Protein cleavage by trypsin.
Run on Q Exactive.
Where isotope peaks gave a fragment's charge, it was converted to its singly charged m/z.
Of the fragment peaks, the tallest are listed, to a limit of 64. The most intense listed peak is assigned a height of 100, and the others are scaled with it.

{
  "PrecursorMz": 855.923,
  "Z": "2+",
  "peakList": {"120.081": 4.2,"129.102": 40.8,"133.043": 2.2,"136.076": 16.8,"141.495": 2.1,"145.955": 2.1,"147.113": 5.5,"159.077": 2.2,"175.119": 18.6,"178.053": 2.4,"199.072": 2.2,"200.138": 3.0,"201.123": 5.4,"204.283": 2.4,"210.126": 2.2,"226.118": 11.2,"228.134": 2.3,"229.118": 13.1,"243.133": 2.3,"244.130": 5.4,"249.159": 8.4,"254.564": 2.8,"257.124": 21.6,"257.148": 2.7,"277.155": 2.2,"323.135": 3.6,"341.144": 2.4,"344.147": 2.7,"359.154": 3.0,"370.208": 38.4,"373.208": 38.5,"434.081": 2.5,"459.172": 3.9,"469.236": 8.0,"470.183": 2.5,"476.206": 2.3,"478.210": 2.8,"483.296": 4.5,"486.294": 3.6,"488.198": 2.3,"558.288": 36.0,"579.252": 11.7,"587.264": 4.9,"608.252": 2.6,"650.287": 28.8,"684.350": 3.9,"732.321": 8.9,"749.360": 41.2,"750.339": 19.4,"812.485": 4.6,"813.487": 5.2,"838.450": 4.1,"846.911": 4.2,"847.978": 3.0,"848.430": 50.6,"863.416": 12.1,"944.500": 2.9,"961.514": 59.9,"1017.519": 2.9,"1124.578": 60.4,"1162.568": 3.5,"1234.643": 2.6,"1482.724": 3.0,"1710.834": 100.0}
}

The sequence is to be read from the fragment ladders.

The 2+ precursor ion, m/z 855.923, has neutral mass 1709.831 Da.

y-ion ladder, read starting at the C-terminus, from H2O plus a proton (19.018):
y1 175.119: +156.101 = R
y ion 478.210: +303.091 = a gap, left open
y ion 579.252: +101.042 = T
y ion 650.287: +71.035 = A
y ion 749.360: +99.073 = V
y ion 848.430: +99.070 = V
y ion 961.514: +113.084 = L/I
y ion 1124.578: +163.064 = Y
y ion 1482.724: +358.146 = a gap, left open
Remaining mass between the last y ion and MH+: 228.11 = a gap, perhaps D + L/I, or E + V

b series from the N-terminal end, starting value H+ (1.007):
b2 229.118: +228.111 = a gap, perhaps D + L/I, or E + V, or M + P
b3 344.147: +115.029 = D
b4 459.172: +115.025 = D
b5 587.264: +128.092 = K
b6 750.339: +163.075 = Y
b7 863.416: +113.077 = L/I

Combined: <gap 228.111>DDKYLVVAT<gap 303.091>R. These steps give only the mass of each gap. L is written for L/I.

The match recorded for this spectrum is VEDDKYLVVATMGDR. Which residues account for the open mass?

The gap of 228.111 is VE, calculated 228.111.
The gap of 303.091 is MGD, calculated 303.089.
The peptide's calculated mass is 1709.829 Da.

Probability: 99%
Fragment matches: 136.08: immonium Y; 175.12: y1; 201.12: a2; 229.12: b2; 244.13: int DK; 249.16: int YL-CO; 277.16: int YL; 344.15: b3; 359.15: int DDK; 459.17: b4; 478.21: y4; 488.20: int EDDK; 558.29: b10-NH3²⁺; 579.25: y5; 587.26: b5; 650.29: y6; 684.35: y12²⁺; 732.32: b6-H2O; 749.36: y7; 750.34: b6; 846.91: parent-H2O²⁺; 848.43: y8; 863.42: b7; 961.51: y9; 1124.58: y10; 1482.72: y13; 1710.83: parent